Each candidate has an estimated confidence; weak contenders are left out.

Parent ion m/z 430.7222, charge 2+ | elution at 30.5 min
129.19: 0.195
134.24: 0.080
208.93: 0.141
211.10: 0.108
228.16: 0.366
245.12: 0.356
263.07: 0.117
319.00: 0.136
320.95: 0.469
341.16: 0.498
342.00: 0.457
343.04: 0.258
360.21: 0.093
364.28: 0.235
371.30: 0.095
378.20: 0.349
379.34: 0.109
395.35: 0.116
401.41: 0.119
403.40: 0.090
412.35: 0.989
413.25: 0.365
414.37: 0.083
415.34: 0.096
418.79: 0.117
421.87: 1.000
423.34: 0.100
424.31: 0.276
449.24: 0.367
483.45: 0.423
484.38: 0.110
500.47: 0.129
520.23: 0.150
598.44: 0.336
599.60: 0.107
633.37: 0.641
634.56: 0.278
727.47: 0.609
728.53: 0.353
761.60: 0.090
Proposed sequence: VKLAADED, 99%
Modified residues: none
Elemental formula: C36H61N9O15
Calculated monoisotopic mass: 859.4287 Da
Mass error: +1.3 ppm
Matched intensity: 65%
From protein: Nucleophosmin (NPM1, P06748)
Protein positions: 156-163
Observed mass: 859.430 Da
Cleavage: one end was not made by the enzyme
Fragment assignments: 134.24 (y1), 263.07 (y2), 378.20 (y3), 449.24 (y4), 520.23 (y5), 633.37 (y6), 228.16 (b2), 412.35 (b4), 483.45 (b5), 598.44 (b6), 727.47 (b7), 364.28 (b7^2), 360.21 (y3-18), 395.35 (b4-17), 421.87 (p-18^2), 379.34 (y3 M+1), 413.25 (b4 M+1), 484.38 (b5 M+1), 599.60 (b6 M+1), 634.56 (y6 M+1), 728.53 (b7 M+1)

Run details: Organism(s): Homo sapiens. Proteolysis was carried out with trypsin. Instrument: LTQ Orbitrap Velos, CID. Fragment tolerance: 0.5 m/z.